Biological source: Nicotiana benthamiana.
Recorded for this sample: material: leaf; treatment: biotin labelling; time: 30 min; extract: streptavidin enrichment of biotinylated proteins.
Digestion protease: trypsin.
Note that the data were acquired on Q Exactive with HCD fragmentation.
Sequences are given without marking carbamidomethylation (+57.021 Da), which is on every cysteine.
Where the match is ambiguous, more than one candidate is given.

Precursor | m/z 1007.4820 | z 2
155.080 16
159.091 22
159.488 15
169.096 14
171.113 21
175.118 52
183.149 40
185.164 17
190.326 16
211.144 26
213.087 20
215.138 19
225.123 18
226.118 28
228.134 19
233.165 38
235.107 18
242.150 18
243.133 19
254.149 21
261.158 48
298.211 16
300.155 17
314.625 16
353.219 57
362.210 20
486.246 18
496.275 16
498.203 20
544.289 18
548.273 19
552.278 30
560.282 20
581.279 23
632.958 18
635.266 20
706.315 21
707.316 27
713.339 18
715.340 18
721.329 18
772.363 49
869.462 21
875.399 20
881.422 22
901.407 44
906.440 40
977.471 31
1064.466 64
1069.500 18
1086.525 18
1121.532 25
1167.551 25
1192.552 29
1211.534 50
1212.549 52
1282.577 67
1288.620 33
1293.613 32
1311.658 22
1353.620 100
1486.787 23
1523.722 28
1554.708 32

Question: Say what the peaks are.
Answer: y(4) (552.28) | y(5) +Y (715.34) | y(6) +G (772.36) | y(7) +E (901.41) | y(8) +Y (1064.47) | y(9) +F (1211.53) | y(10) +A (1282.58) | y(11) +A (1353.62) | y(13) +GI (1523.72) | b(2) +LF (261.16) | b(3) +T (362.21) | b(5) +EG (548.27) | a(2) (233.17) | int. GIA (242.15) | int. EGI (300.16)

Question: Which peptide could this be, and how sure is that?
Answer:
1. LFTEGIAAFYEGYYQNK (confident)

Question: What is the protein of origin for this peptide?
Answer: monodehydroascorbate reductase (NADH) (LOC104243374, A0A1U7Y148, Nicotiana sylvestris), residues 202 to 218; the same sequence is also encoded elsewhere (other genes: 2).

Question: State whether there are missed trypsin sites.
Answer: Count: 0.

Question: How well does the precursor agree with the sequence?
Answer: Since the calculated m/z is 1007.4833, the error works out to -1.3 ppm.